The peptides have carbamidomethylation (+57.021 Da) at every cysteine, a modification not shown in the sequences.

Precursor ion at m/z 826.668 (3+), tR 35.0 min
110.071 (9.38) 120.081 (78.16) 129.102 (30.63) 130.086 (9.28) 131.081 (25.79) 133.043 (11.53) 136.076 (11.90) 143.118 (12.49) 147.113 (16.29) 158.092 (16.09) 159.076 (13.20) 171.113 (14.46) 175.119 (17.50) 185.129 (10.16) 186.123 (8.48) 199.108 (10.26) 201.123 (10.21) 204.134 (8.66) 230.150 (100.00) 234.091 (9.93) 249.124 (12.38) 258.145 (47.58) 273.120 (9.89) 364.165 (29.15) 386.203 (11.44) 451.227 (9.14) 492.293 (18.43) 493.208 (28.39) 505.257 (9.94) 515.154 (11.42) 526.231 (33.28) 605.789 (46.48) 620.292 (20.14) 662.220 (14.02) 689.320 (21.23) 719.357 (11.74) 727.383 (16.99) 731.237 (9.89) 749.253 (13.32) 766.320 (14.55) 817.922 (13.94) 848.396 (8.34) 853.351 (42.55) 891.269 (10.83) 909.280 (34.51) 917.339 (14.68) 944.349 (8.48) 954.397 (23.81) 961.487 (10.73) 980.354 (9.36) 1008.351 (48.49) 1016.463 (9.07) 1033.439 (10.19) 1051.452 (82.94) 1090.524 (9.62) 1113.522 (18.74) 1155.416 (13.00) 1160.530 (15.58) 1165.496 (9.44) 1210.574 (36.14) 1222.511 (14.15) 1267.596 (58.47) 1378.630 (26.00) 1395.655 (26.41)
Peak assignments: {"y1": 147.113, "y3": 364.165, "y4": 493.208, "y6": 766.320, "y7": 853.351, "y8": 954.397, "y9": 1051.452, "y9²⁺": 526.231, "y10": 1165.496, "y11": 1222.511, "b4": 515.154, "b5": 662.220, "b6": 749.253, "b7": 909.280, "b8": 1008.351, "b9": 1155.416, "y1-H2O": 129.102, "y1-NH3": 130.086, "y9-H2O": 1033.439, "b6-H2O": 731.237, "b7-H2O": 891.269, "b8-CH4SO": 944.349, "a8": 980.354, "TG-CO internal": 131.081, "TG internal": 159.076, "PT-CO internal": 171.113, "PT internal": 199.108, "FT internal": 249.124, "TGN internal": 273.120, "Imm-H": 110.071, "Imm-F": 120.081, "Imm-C(cam)": 133.043}
Leading candidate: M(+15.99)DHDFSCVFTGNPTSCIEGCK 95%
Formula: C101H152N28O37S4
Theoretical neutral mass: 2476.9756 Da
Matched intensity: 51%
Bond coverage: 15 of 20
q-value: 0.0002
Order not shown by the fragments: M1-D4, C16-I17, G19-C20

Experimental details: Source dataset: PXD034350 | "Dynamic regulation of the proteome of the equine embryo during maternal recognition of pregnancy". Species: Equus caballus. Sample details: material: embryo (conceptus). Peptides were produced with trypsin as the protease. Setup: Q Exactive HF, HCD.